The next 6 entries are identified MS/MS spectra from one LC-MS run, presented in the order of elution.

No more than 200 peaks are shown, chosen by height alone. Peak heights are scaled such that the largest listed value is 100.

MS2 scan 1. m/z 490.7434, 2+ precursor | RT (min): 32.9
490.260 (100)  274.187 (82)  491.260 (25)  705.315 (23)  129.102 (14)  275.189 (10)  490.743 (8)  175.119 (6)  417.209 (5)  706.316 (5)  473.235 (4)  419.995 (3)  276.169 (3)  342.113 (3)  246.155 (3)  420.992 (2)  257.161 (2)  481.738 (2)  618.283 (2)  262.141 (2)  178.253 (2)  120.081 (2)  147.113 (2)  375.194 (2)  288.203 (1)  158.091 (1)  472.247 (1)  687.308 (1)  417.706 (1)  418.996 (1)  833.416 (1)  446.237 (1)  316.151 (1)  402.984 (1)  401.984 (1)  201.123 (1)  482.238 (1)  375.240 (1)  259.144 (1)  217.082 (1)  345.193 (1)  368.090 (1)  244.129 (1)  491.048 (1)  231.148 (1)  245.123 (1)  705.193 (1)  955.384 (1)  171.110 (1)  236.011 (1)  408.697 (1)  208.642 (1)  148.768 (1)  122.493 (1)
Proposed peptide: FKSQDEAR
Posterior probability: 0.99
Precursor error: -0.1 ppm
Peak annotations:
mz,ion
120.081,imm F
158.091,y1-NH3
175.119,y1
246.155,y2
259.144,b2-NH3
276.169,b2
345.193,b3-H2O
375.194,y3
408.697,y7-NH3^2
417.209,y7^2
417.706,y7^2 13C
481.738,prec-H2O^2
482.238,prec-H2O^2 13C
490.743,prec^2
618.283,y5
687.308,y6-H2O
705.315,y6
706.316,y6 13C
833.416,y7

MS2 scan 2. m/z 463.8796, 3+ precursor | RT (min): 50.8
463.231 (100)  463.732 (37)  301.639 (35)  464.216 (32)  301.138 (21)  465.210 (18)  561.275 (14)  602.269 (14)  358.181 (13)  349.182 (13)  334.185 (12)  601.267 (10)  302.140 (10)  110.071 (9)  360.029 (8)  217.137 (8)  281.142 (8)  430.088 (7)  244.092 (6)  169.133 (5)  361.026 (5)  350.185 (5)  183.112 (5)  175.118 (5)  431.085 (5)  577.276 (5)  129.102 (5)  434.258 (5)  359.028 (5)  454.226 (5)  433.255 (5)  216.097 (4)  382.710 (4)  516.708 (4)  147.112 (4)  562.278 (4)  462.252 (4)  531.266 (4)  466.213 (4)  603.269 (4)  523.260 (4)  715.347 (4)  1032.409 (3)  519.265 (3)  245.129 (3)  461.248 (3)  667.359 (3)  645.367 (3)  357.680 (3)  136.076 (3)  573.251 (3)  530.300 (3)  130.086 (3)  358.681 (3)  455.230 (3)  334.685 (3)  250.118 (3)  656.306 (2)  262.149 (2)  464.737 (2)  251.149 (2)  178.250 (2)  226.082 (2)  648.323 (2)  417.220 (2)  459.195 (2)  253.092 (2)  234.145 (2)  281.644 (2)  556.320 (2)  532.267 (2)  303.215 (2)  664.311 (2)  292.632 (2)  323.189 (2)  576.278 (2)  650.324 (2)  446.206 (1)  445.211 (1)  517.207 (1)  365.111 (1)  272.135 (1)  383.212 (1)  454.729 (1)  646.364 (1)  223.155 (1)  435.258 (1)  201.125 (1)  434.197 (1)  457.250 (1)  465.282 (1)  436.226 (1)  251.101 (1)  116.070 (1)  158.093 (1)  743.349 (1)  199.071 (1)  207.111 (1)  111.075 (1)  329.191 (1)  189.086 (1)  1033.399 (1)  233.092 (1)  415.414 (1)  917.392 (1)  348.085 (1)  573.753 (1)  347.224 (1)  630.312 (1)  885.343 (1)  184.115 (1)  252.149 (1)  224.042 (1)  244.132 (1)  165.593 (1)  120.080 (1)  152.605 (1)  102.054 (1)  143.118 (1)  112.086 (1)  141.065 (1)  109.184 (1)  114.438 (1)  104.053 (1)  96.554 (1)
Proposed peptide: IMIDC[+71.0371]SHGNSNK
Posterior probability: 0.90
Peak annotations:
mz,ion
104.053,imm M
110.071,imm H
111.075,imm H 13C
129.102,y1-H2O
130.086,y1-NH3
147.112,y1
165.593,y3-H2O^2
217.137,a2
245.129,b2
459.195,y8^2
516.708,y9^2
517.207,y9^2 13C
573.251,y10^2
573.753,y10^2 13C
656.306,y6
917.392,y8
1032.409,y9

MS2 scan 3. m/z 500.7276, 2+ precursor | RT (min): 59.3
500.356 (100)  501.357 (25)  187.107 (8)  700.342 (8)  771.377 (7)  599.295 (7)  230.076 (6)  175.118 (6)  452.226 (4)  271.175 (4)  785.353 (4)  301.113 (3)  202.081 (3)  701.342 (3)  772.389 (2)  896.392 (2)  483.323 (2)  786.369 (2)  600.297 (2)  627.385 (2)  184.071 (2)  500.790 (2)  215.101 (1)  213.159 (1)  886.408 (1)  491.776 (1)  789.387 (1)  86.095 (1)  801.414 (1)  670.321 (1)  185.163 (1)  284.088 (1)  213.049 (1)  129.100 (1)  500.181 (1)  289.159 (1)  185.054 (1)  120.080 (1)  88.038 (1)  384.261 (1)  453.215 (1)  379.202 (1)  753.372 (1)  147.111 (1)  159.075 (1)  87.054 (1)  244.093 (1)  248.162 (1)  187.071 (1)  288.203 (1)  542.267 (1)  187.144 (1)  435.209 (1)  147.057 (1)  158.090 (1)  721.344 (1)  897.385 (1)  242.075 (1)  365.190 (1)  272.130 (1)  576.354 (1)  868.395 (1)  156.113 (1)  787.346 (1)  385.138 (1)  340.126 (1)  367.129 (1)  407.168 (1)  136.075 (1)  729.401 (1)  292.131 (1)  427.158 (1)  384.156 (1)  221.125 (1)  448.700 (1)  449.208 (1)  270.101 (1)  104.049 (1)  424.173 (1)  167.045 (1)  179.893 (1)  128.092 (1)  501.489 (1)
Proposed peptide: NDATFYNR
Posterior probability: 0.99
Precursor error: -0.4 ppm
Peak annotations:
mz,ion
87.054,a1
88.038,imm D
120.080,imm F
136.075,imm Y
158.090,y1-NH3
159.075,internal-DA-CO
175.118,y1
187.071,internal-DA
202.081,a2
213.049,b2-NH3
230.076,b2
272.130,y2-NH3
284.088,b3-NH3
289.159,y2
301.113,b3
384.156,b4-H2O
385.138,b4-NH3
452.226,y3
599.295,y4
600.297,y4 13C
700.342,y5
701.342,y5 13C
753.372,y6-H2O
771.377,y6
868.395,y7-H2O
886.408,y7
Likely also present: DVDGAYMTK/2 at m/z 500.23, with y1 147.111, b2 215.101, y2 248.162, y3 379.202, y4 542.267, y6 670.321, y7 785.353

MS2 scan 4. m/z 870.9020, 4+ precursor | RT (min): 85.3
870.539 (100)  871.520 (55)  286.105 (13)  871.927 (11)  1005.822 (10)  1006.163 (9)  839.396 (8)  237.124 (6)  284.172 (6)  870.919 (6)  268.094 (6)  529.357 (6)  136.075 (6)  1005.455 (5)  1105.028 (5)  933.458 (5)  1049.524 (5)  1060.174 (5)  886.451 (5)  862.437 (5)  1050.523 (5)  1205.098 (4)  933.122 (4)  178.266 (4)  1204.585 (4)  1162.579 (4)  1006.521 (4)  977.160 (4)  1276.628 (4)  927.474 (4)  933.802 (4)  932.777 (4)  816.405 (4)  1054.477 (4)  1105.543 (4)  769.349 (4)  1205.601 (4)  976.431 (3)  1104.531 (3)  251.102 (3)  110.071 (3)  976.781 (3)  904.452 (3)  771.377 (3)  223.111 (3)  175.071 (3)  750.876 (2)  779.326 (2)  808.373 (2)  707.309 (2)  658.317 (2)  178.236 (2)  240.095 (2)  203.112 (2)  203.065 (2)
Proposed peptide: DSTYSMSSTLSLTKADYESHNLYTC[+71.0371]EVVHK
Posterior probability: 0.90
Peak annotations:
mz,ion
110.071,imm H
136.075,imm Y
175.071,a2
203.065,b2
284.172,y2
286.105,b3-H2O
750.876,y12^2
886.451,y7
932.777,y24^3
1049.524,y8
1050.523,y8 13C
1104.531,y18^2
1105.028,y18^2 13C
1162.579,y9
1204.585,y20^2
1276.628,y10

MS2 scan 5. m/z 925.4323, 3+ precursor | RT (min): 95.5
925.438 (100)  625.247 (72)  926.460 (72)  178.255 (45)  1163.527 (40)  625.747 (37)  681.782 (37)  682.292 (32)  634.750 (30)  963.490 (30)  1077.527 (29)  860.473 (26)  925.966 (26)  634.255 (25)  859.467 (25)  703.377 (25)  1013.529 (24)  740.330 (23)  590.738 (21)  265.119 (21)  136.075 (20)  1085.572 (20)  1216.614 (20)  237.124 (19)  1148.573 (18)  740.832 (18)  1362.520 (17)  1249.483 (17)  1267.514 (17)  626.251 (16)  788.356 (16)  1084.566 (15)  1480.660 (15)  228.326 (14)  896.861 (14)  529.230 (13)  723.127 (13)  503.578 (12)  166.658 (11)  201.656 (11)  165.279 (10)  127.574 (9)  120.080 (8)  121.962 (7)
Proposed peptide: DVHDGHEENFSIVFAAM[Oxidation]GVNLETAR
Posterior probability: 0.90
Precursor error: -0.5 ppm
Peak annotations:
mz,ion
120.080,imm F
590.738,b10^2
625.247,b11-H2O^2
625.747,b11-H2O^2 13C
626.251,b11-H2O^2 13C2
634.255,b11^2
681.782,b12-H2O^2
703.377,y6
740.330,b13^2
740.832,b13^2 13C
859.467,y8
860.473,y8 13C
925.438,prec^3
1077.527,y10
1148.573,y11
1249.483,b11-H2O
1267.514,b11

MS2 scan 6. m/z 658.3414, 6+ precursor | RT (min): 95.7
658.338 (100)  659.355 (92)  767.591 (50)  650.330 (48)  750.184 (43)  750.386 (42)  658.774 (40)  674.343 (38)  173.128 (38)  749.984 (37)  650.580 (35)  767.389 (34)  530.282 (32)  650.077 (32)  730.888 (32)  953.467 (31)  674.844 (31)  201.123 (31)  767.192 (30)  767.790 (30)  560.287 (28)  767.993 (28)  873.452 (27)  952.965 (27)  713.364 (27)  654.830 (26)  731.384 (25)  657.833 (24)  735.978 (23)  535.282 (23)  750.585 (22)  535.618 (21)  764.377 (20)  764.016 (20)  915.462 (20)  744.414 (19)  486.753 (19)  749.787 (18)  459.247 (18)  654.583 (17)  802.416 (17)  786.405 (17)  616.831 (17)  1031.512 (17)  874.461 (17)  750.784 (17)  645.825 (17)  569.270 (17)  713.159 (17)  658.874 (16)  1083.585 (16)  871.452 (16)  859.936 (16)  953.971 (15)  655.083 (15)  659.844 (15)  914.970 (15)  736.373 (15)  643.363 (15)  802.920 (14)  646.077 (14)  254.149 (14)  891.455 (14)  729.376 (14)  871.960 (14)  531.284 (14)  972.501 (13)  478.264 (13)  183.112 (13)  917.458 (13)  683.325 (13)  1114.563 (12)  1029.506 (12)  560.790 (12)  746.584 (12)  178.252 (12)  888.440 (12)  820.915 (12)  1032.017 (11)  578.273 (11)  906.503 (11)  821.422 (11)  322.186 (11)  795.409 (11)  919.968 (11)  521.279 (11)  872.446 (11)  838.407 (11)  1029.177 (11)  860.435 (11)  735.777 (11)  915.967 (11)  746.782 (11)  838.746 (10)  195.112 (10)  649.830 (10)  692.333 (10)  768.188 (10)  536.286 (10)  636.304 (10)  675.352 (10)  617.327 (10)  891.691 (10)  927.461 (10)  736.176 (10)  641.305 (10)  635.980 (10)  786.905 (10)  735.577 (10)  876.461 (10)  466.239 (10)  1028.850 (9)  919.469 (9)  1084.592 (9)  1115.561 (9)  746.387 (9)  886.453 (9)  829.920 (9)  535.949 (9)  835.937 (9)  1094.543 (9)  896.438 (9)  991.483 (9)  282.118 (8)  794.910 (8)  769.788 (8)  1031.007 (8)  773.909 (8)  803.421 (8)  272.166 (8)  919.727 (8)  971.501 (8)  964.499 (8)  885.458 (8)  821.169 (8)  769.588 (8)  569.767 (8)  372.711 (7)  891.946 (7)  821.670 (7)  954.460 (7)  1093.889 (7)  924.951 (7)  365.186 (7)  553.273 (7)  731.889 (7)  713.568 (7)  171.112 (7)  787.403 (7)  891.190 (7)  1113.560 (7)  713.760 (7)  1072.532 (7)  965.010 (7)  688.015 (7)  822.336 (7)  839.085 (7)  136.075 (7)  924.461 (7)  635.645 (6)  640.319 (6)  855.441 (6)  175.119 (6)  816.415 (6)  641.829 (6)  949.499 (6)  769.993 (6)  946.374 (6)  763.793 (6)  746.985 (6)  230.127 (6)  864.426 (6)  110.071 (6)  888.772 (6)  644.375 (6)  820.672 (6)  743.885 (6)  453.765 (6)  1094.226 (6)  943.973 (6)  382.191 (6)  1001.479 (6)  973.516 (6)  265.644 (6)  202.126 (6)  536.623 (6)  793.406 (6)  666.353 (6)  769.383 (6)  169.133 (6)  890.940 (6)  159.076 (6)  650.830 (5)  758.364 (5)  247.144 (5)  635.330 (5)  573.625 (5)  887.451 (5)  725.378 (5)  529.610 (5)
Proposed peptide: LSALSGHPVIWVATHDSIGVGEDGPTHQPIETLAHFR
Posterior probability: 0.90
Precursor error: +2.0 ppm
Peak annotations:
mz,ion
110.071,imm H
173.128,a2
175.119,y1
183.112,b2-H2O
201.123,b2
202.126,b2 13C
230.127,y3^2
254.149,b3-H2O
265.644,y4^2
282.118,internal-SGH
322.186,y2
372.711,y6^2
459.247,y3
530.282,y4
531.284,y4 13C
535.282,y14^3
535.618,y14^3 13C
535.949,y14^3 13C2
536.286,y14^3 13C3
573.625,y15^3
635.645,y17^3
635.980,y17^3 13C
643.363,y5
658.338,prec^6
666.353,b7
725.378,y12^2
744.414,y6
773.909,y13^2
793.406,y14-H2O^2
802.416,y14^2
802.920,y14^2 13C
803.421,y14^2 13C2
838.407,y23^3
838.746,y23^3 13C
839.085,y23^3 13C2
855.441,y7-H2O
859.936,y15^2
860.435,y15^2 13C
873.452,y7
874.461,y7 13C
886.453,b17^2
924.461,y16^2
952.965,y17^2
953.467,y17^2 13C
953.971,y17^2 13C2
971.501,b19^2
1031.007,y19^2
1031.512,y19^2 13C
1032.017,y19^2 13C2
1083.585,y9
1084.592,y9 13C
1093.889,y30^3
1094.226,y30^3 13C

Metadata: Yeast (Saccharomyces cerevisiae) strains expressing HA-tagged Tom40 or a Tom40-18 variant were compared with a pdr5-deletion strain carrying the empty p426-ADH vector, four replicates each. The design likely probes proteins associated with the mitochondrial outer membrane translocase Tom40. Conditions of this sample: organism: Saccharomyces cerevisiae. Proteins were digested with trypsin. The method of fragmentation was HCD.